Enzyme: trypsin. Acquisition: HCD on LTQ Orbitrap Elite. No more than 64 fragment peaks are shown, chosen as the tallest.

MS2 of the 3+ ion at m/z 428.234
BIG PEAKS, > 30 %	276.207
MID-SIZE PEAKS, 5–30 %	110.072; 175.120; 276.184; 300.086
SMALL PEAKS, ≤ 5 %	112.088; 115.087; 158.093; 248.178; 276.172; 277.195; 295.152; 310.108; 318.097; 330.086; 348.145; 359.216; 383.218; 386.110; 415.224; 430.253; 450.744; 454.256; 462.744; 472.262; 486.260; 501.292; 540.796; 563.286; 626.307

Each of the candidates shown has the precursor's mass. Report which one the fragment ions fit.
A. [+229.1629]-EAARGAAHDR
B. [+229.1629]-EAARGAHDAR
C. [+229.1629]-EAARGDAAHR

Select C ([+229.1629]-EAARGDAAHR). Matches among the b and y ions: 6 for A, 6 for B and 11 for C.

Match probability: 0.99
Fragment assignments: 110.072 Imm-H; 175.120 y1; 415.224 b6(2+); 454.256 y4; 486.260 b8(2+); 430.253 b2; 450.744 b7(2+); 112.088 Imm-R-NH3; 501.292 b3; 383.218 y3; 626.307 y6; 295.152 y2-NH3; 359.216 b1; 158.093 y1-NH3; 462.744 y9(2+)